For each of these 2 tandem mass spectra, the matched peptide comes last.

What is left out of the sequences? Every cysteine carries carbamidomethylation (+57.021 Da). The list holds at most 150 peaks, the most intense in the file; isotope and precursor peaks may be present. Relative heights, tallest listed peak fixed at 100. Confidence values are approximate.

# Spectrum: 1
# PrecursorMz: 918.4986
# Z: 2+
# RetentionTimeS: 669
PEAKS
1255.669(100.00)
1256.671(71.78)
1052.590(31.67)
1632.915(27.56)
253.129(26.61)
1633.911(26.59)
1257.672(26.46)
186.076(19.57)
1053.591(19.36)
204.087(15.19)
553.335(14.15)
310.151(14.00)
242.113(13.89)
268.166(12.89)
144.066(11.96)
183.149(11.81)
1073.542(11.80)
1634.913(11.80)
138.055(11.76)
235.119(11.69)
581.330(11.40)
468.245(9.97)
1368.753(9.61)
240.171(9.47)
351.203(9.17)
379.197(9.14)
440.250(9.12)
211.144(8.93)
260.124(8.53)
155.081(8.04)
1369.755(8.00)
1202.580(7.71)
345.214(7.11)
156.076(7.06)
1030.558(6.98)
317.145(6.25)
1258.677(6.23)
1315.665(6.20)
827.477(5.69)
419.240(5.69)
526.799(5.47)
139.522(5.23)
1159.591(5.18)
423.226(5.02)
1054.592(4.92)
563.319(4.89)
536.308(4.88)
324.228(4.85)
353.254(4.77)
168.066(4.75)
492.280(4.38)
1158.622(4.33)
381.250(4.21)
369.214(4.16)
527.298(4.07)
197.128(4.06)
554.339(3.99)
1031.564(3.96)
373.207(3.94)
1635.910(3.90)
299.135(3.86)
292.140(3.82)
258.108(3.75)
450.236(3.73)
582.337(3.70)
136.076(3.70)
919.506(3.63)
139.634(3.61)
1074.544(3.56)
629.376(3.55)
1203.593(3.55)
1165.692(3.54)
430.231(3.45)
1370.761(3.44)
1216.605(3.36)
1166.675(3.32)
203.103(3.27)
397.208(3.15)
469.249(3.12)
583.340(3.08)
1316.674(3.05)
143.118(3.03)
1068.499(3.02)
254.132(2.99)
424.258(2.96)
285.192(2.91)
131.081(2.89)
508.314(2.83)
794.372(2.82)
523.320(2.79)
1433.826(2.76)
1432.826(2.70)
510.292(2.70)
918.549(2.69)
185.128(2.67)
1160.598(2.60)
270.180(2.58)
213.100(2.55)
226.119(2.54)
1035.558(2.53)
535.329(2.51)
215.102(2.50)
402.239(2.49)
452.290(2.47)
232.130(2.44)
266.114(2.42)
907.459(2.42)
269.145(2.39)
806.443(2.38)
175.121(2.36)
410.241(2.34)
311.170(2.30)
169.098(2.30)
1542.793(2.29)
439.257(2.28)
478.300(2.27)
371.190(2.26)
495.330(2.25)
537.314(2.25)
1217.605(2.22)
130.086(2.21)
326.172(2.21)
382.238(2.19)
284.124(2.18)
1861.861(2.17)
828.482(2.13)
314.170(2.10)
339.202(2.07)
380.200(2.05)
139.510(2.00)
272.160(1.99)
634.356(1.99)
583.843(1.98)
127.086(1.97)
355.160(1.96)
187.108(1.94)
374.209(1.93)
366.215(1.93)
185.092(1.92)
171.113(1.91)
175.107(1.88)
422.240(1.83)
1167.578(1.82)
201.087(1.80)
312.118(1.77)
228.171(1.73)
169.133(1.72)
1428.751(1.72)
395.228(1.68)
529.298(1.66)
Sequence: AEGPILPGAPT[Glycan:O-HexNAc1]PIPFR (90%)
PTMs: O-linked sugar of composition HexNAc1 on T11; Chemical formula: C85H134N20O25; Mass error: -0.1 ppm; Measured neutral mass: 1834.983 Da
Annotation:
1052.590: y10+
1632.915: Y0+
1633.911: Y0+ isotope
186.076: ox HexNAc-H2O
1053.591: y10+ isotope
204.087: ox HexNAc
553.335: a6+
268.166: internal GPI
144.066: ox HexNAc fragment
1634.913: Y0+ 2nd isotope
138.055: ox HexNAc fragment
581.330: b6+
468.245: b5+
440.250: a5+
827.477: y7+
419.240: y3+
526.799: y10++
1054.592: y10+ 2nd isotope
563.319: b6-H2O+
324.228: internal PIL
168.066: ox HexNAc-2H2O
381.250: internal GPIL
527.298: y10++ isotope
554.339: a6+ isotope
1635.910: Y0+ 3rd isotope
258.108: b3+
450.236: b5-H2O+
582.337: b6+ isotope
629.376: y5+
397.208: internal EGPI
469.249: b5+ isotope
1433.826: y14+ isotope
1432.826: y14+
226.119: internal PGA
1035.558: y10-NH3+
266.114: internal EGP-H2O
806.443: b9+
175.121: y1+
478.300: internal PILPG
284.124: internal EGP
828.482: y7+ isotope
339.202: internal LPGA

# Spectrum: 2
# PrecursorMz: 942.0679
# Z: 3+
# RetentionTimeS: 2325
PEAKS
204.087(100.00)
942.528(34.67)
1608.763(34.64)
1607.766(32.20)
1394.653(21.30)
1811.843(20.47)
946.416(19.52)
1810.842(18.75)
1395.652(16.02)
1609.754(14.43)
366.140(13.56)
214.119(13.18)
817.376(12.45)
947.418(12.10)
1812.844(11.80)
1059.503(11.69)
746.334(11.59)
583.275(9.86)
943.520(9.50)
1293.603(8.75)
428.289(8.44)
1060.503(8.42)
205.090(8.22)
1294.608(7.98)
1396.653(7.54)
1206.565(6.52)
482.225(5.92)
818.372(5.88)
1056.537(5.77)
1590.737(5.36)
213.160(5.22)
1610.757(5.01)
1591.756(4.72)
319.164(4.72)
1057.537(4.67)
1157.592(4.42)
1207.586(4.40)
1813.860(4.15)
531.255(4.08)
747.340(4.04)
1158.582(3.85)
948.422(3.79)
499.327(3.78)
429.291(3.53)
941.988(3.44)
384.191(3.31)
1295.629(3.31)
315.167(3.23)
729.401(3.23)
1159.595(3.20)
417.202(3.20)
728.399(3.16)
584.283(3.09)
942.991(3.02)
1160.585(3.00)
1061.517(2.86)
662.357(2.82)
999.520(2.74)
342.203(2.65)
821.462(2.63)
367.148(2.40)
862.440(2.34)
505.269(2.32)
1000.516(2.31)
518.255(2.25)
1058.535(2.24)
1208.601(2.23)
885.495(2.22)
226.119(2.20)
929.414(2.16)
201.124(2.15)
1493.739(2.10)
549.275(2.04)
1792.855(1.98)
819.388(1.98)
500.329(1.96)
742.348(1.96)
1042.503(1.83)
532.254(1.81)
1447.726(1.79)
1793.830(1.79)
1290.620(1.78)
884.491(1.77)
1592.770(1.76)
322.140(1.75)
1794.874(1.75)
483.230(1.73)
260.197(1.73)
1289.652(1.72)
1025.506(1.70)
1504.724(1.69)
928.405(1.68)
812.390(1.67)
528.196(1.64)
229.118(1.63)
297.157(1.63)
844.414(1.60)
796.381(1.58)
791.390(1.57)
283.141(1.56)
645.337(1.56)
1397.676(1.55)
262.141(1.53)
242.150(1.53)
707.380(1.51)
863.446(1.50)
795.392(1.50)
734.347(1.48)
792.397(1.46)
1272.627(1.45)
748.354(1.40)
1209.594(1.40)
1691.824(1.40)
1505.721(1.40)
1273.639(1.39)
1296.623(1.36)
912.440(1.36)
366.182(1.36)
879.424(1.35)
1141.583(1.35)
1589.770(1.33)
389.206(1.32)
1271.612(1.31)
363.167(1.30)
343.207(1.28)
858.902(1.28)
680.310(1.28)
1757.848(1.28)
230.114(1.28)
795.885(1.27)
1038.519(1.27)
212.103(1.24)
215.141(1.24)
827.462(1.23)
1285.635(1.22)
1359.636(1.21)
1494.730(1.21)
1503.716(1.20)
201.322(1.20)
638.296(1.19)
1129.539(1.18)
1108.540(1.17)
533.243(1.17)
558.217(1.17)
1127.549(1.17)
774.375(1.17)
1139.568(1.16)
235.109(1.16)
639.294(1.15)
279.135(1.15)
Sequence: N[Glycan:HexNAc2Hex5]VTSFIEAYTYGDK (90%)
PTMs: an N-glycan of composition HexNAc2Hex5 on N1; Chemical formula: C119H182N18O60; Mass error: +2.7 ppm; Measured neutral mass: 2823.182 Da
Annotation:
204.087: ox HexNAc
1608.763: Y0+ isotope
1607.766: Y0+
1394.653: y12+
1811.843: Y1+ isotope
946.416: y8+
1810.842: Y1+
1395.652: y12+ isotope
1609.754: Y0+ 2nd isotope
366.140: ox HexHexNAc
214.119: b2+
817.376: y7+
947.418: y8+ isotope
1812.844: Y1+ 2nd isotope
1059.503: y9+
746.334: y6+
583.275: y5+
1293.603: y11+
1060.503: y9+ isotope
205.090: ox HexNAc isotope
1294.608: y11+ isotope
1396.653: y12+ 2nd isotope
1206.565: y10+
482.225: y4+
818.372: y7+ isotope
1610.757: Y0+ 3rd isotope
319.164: y3+
1813.860: Y1+ 3rd isotope
531.255: b5-H2O+
747.340: y6+ isotope
948.422: y8+ 2nd isotope
384.191: b4-H2O+
315.167: b3+
584.283: y5+ isotope
662.357: b6+
862.440: b8+
201.124: internal VT
1493.739: y13+
549.275: b5+
532.254: b5-H2O+ isotope
322.140: internal TYG
483.230: y4+ isotope
1025.506: b9+
928.405: y8-H2O+
528.196: ox Hex2HexNAc
297.157: b3-H2O+
844.414: b8-H2O+
791.390: b7+
645.337: b6-NH3+
262.141: y2+
863.446: b8+ isotope
792.397: b7+ isotope
1271.612: b11-H2O+
1494.730: y13+ isotope
638.296: y11-H2O++
1108.540: b10-H2O+
235.109: internal SF

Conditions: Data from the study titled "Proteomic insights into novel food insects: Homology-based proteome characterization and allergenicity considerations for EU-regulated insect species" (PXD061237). Six edible insect species were profiled by nanoflow LC-MS/MS to build homology-based protein databases and detect allergens. The design compares species rather than treatments. Sample details: material: dried whole insect powder. Enzyme: trypsin. Spectra from Q Exactive HF.